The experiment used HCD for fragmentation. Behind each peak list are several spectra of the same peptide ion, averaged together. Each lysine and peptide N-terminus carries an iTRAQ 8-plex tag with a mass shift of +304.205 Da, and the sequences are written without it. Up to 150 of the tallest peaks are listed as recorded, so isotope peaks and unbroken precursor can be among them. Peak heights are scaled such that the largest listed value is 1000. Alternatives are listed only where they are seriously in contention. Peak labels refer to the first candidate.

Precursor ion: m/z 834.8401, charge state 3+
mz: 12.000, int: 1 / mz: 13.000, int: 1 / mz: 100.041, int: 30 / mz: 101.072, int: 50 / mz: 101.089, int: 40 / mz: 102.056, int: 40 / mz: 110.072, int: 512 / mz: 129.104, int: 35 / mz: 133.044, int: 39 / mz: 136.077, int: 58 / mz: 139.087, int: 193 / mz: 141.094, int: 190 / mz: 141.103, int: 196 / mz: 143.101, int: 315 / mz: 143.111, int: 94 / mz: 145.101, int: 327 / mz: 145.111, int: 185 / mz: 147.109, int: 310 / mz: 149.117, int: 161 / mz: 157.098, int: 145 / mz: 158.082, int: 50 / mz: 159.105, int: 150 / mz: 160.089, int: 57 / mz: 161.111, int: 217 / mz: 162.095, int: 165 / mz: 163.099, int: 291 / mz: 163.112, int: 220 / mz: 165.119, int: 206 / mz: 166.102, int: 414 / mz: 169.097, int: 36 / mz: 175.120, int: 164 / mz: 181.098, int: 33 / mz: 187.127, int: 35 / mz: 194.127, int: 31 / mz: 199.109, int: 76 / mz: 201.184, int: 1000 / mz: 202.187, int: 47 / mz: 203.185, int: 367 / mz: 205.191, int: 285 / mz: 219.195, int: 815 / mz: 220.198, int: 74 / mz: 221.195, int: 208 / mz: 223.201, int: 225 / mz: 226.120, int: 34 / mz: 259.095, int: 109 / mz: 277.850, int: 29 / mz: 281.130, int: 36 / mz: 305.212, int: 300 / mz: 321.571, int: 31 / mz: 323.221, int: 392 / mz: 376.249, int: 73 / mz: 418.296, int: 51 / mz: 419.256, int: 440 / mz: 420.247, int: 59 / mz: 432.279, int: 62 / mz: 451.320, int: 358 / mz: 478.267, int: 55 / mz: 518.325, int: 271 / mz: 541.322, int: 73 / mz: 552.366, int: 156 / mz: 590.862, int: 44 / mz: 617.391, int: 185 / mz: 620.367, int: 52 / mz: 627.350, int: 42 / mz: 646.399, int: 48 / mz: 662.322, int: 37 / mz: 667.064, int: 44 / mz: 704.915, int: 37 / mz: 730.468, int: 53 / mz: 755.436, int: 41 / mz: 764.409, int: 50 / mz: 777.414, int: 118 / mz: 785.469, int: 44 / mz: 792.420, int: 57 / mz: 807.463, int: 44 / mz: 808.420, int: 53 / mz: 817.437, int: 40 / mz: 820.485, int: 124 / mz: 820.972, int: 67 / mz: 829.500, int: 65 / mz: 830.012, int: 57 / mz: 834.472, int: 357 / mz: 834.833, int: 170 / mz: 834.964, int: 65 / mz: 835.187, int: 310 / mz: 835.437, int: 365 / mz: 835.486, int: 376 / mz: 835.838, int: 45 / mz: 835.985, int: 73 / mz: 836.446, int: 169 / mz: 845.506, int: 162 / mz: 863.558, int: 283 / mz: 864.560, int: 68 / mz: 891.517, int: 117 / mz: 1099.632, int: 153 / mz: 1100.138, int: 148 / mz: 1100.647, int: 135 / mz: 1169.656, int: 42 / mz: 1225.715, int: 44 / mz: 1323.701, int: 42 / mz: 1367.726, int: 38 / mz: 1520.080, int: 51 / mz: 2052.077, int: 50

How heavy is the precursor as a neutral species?
The neutral mass is 2501.498 Da, from (m/z − 1.00728) × 3.

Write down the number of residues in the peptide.
Peptide length = 15 residues.

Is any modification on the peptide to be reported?
No, none.

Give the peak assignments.
b1 at 419.256 | y1 at 451.320 | intact tag at 305.212 | y5 at 863.558 | b2 at 518.325 | b3 at 617.391 | precursor 3+ at 834.833 | b5 at 845.506 | y2 at 552.366 | b10 2+ at 820.485 | y5 iso1 at 864.560 | b10 2+ iso1 at 820.972 | y10 2+ at 829.500 | y5 2+ at 432.279 | y10 2+ iso1 at 830.012 | b4 at 730.468 | y9 at 1225.715

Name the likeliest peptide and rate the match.
  NVVLDKSFGAPTITK	99%